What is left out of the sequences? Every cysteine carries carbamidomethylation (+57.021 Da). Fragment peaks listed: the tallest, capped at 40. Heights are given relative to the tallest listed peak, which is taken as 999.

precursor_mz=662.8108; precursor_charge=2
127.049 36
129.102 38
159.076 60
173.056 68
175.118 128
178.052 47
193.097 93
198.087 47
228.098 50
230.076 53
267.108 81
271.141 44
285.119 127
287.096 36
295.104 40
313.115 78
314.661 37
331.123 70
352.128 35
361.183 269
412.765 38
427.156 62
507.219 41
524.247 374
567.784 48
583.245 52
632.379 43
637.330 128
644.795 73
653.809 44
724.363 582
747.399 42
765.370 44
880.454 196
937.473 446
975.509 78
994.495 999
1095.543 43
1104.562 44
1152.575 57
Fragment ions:
y1 +R 175.118
y3 +GE 361.183
y4 +Y 524.247
y5 +I 637.330
y6 +S 724.363
y7 +K(fo) 880.454
y8 +G 937.473
y9 +G 994.495
y10 +T 1095.543
b2 +GD 173.056
b3 +G 230.076
b4 +T 331.123
y4-NH3 507.219
y11-H2O 2+ 567.784
b4-H2O 313.115
b6-H2O 427.156
b7-H2O 583.245
precursor-H2O 2+ 653.809
int GT 159.076
int GGK(fo) 271.141
Sequence: GDGTGGK(fo)SIYGER (fairly high)
Modified residues: formylation on K7; Monoisotopic mass: 1323.6055 Da; Mass error: +1.2 ppm; Matched intensity: 78%; Bond coverage: 10 of 12; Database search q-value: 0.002; Source protein: Peptidyl-prolyl cis-trans isomerase B (PPIB, P23284); Residues: 110-122; Taxon: Homo sapiens; Observed mass: 1323.607 Da

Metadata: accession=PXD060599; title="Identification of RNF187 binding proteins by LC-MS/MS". Source organism: Homo sapiens. Anti-Flag immunoprecipitation from transfected SSC lysates; SDS-PAGE, in-gel DTT/IAA reduction-alkylation, trypsin digestion, StageTip desalting; nano-LC (Easy-nLC 1200, C18 75 µm x 160 mm) on Orbitrap Fusion Lumos, DDA, HCD, label-free. Sample conditions: strain: human spermatogonial stem cell line; material: cell lysate immunoprecipitate; treatment: GFP control (anti-Flag IP); genotype: GFP control plasmid; medium: DMEM/F-12 with 10% FBS; extract: anti-Flag immunoprecipitation, in-gel tryptic digest. The peptides come from proteins digested with trypsin. Instrument of acquisition: Orbitrap Fusion Lumos. The software merged each recognised isotope cluster into one peak at charge 1.